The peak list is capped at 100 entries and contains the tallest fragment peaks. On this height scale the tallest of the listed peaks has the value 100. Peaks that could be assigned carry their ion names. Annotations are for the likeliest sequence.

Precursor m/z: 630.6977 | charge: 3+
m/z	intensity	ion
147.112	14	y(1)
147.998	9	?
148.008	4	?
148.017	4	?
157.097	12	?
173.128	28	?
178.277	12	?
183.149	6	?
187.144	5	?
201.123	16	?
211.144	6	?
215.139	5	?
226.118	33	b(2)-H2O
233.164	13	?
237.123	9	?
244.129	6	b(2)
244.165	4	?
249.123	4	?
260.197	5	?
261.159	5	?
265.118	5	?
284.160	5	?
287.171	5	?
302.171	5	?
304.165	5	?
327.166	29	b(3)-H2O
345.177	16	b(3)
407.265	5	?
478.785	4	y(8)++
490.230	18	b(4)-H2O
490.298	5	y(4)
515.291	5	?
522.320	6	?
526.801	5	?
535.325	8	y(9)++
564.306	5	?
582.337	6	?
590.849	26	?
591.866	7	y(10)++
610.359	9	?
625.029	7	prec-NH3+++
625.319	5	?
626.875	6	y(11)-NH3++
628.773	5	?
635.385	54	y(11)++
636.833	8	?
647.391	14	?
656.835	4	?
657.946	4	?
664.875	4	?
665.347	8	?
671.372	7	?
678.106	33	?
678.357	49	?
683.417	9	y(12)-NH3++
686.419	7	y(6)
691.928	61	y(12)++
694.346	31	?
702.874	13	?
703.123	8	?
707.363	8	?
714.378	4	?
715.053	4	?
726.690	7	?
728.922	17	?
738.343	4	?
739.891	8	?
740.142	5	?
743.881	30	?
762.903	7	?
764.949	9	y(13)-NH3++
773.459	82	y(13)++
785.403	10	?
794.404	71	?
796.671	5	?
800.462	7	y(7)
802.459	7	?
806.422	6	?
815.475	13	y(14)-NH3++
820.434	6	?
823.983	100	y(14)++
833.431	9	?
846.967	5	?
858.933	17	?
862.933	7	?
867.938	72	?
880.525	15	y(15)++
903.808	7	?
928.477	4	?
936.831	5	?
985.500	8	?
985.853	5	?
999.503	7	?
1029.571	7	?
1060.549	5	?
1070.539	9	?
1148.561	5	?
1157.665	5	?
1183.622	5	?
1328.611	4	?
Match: (+43.01)-SLTYLSILRNPVTNKK
Confidence: probable, 90%
Modified residues: carbamylation on the N-terminus
Elemental formula: C84H144N24O25
Monoisotopic mass: 1889.0734 Da
Mass error: -1.2 ppm
Matched intensity: 38%
Bond coverage: 12 of 15
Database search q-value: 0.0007
Order taken from the database: P11-V12, T13-K15

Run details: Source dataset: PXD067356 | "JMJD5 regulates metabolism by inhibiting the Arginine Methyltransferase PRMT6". The study covers Homo sapiens and Mus musculus. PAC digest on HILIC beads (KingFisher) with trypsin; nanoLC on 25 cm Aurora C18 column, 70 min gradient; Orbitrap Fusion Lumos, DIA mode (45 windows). Sample details: genotype: JMJD5 catalytically dead mutant. The digesting enzyme was trypsin. These are HCD spectra acquired on Orbitrap Fusion Lumos.